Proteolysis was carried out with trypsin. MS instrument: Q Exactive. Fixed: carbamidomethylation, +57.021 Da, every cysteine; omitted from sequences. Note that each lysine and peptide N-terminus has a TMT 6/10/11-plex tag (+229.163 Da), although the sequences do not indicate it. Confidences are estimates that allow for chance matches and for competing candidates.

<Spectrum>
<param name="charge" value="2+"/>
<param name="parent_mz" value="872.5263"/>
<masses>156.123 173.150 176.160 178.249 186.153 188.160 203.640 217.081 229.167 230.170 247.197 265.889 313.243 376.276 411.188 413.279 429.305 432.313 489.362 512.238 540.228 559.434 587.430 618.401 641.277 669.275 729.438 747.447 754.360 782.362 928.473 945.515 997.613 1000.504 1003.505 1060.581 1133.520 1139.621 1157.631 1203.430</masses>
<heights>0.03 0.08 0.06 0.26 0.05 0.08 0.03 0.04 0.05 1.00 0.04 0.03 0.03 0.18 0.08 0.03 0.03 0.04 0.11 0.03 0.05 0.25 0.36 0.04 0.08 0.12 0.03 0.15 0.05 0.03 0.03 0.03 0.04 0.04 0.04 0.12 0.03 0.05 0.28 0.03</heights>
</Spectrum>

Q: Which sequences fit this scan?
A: KPPTDEELK
Conf.: 0.99

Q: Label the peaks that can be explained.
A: 230.170 intact tag | 587.430 b1 | 1157.631 y8 | 559.434 a1 | 376.276 y1 | 747.447 y4 | 1060.581 y7 | 669.275 internal PPTDEE | 489.362 y2 | 411.188 internal PPTD | 1139.621 y8-H2O | 540.228 internal PPTDE | 997.613 b5 | 618.401 y3 | 729.438 y4-H2O | 945.515 y6-H2O

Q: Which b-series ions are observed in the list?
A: b1 and b5.

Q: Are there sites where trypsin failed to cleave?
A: The peptide contains none.

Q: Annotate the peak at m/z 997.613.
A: Ion b5 is the peak at m/z 997.613: the first 5 residues (KPPTD), charge 1+.